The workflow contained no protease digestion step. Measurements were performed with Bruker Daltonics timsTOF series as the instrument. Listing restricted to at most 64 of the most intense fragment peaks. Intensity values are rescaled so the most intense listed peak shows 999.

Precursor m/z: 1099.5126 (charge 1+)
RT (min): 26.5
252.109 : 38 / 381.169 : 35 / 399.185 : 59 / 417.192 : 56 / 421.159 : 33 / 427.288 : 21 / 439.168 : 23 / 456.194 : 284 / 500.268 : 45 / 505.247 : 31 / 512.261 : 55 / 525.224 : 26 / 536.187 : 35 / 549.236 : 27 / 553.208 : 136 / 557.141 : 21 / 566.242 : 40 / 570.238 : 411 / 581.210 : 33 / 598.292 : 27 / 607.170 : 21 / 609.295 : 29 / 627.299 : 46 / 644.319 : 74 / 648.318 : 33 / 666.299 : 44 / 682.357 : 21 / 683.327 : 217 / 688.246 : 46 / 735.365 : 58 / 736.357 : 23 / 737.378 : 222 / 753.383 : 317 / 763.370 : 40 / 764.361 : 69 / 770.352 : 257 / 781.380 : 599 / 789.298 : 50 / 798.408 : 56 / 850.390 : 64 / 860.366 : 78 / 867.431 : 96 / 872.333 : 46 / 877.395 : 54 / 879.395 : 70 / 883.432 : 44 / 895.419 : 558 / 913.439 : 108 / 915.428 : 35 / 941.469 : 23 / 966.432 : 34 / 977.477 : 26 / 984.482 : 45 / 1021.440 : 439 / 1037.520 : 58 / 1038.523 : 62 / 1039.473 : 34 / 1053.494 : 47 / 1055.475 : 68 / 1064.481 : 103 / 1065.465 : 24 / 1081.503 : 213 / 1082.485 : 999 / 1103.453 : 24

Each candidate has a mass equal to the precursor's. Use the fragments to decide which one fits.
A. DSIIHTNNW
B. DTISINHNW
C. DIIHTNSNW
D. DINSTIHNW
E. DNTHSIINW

DTISINHNW (B).

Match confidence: near certain
Peak annotations: 252.109 = internal-NH | 399.185 = b4-H2O | 417.192 = b4 | 456.194 = y3 | 512.261 = b5-H2O | 553.208 = y4-NH3 | 570.238 = y4 | 627.299 = b6-NH3 | 644.319 = b6 | 666.299 = y5-NH3 | 683.327 = y5 | 753.383 = a7 | 763.370 = b7-H2O | 764.361 = b7-NH3 | 770.352 = y6 | 781.380 = b7 | 867.431 = a8 | 883.432 = y7 | 895.419 = b8 | 984.482 = y8 | 1081.503 = precursor-H2O | 1082.485 = precursor-NH3